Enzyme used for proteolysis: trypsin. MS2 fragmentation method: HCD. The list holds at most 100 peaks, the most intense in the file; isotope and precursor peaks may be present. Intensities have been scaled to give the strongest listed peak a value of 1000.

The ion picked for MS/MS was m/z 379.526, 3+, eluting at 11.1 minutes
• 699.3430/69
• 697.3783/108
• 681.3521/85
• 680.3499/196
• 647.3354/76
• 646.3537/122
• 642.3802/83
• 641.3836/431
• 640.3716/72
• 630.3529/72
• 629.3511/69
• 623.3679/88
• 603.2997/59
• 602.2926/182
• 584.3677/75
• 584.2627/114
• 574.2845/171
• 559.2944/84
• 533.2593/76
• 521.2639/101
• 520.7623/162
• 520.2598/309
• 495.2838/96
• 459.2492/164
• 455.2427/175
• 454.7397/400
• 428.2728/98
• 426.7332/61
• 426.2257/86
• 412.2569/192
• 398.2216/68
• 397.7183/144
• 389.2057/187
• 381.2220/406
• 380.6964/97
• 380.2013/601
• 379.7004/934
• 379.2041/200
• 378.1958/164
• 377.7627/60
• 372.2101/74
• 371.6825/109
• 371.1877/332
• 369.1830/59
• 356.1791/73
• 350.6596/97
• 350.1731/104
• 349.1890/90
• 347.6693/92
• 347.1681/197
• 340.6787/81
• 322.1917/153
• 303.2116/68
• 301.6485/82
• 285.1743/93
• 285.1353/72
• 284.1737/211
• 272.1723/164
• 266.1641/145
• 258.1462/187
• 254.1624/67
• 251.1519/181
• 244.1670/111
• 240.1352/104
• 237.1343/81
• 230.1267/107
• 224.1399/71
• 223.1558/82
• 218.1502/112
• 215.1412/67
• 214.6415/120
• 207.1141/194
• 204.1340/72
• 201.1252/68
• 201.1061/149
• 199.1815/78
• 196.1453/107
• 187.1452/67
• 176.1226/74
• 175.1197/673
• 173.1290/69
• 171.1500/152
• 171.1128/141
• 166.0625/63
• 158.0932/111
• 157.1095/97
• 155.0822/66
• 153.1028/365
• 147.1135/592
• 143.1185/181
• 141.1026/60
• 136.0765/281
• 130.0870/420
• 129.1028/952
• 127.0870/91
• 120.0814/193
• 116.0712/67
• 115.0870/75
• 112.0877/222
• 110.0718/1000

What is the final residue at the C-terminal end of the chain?
Arginine (R).

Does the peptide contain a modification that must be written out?
No modifications to list.

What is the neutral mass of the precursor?
Evaluating 3 × (m/z − 1.00728) gives 1135.556 Da.

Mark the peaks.
mz,ion
112.0877,Imm-R-NH3
157.1095,y1-H2O
158.0932,y1-NH3
175.1197,y1
176.1226,y1+i
201.1061,a2
214.6415,y3(2+)
215.1412,y3(2+)+i
254.1624,y2-H2O
272.1723,y2
340.6787,y6-NH3(2+)
349.1890,y6(2+)
389.2057,y7-NH3(2+)
397.7183,y7(2+)
398.2216,y7(2+)+i
426.2257,y8(2+)
428.2728,y3
454.7397,y9(2+)
455.2427,y9(2+)+i
520.2598,y10(2+)
520.7623,y10(2+)+i
521.2639,y10(2+)+2i
680.3499,y6-NH3
681.3521,y6-NH3+i
697.3783,y6

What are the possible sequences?
1) PMGGPPGDRPR (prob. 99%)

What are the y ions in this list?
y1, y2, y3, y6, y7, y8, y9 and y10.

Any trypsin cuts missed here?
No missed sites.

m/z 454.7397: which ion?
The signal at m/z 454.7397 corresponds to y9(2+), namely the last 9 residues (GGPPGDRPR), charge 2+.